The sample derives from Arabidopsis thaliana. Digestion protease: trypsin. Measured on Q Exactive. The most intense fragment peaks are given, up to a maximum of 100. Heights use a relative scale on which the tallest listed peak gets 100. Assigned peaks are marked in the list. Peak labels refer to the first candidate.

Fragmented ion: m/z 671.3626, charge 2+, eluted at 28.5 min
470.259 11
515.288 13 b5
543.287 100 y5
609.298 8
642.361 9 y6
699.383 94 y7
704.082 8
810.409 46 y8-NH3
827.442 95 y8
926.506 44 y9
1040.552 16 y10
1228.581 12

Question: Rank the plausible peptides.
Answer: LSTNVQGVPVDGR
ID confidence: high, 99%

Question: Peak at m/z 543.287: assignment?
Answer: m/z 543.287, ion y5, the last 5 residues (PVDGR), charge 1+.